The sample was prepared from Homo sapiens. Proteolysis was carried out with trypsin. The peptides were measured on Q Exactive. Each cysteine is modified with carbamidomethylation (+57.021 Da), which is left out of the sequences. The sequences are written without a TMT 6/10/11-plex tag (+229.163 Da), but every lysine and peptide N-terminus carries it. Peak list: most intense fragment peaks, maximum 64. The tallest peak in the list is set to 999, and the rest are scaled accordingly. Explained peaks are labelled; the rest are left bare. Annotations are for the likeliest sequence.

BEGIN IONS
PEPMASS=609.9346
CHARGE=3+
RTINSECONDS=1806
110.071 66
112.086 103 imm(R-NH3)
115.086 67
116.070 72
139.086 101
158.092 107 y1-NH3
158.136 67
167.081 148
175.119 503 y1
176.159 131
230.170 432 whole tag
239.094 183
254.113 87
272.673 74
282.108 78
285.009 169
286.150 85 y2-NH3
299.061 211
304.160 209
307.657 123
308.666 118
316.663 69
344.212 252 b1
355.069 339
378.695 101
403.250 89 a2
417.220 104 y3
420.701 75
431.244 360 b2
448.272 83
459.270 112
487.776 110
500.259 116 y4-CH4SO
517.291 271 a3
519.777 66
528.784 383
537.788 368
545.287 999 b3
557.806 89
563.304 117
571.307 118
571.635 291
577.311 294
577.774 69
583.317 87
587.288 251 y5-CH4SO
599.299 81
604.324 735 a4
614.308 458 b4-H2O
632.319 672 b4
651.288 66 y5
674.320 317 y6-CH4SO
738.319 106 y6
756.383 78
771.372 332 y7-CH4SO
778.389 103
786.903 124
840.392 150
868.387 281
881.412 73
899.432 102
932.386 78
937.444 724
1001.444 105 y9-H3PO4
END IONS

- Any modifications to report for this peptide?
  Yes, it has phosphorylation on S7 and oxidation on M11.

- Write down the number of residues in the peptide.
  14 residues in total.

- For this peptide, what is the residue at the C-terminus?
  Arginine (R)

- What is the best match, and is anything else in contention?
  NSNSPPS[+79.9663]PSSM[+15.9949]NQR
Reliability: probable, 90%
Alternative assignments: NSNSPPSPS[+79.9663]SM[+15.9949]NQR, outside chance, 5%

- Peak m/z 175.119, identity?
  m/z 175.119 is identified as y1, representing the last residue (R), charge 1+.

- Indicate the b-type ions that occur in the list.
  b1, b2, b3 and b4.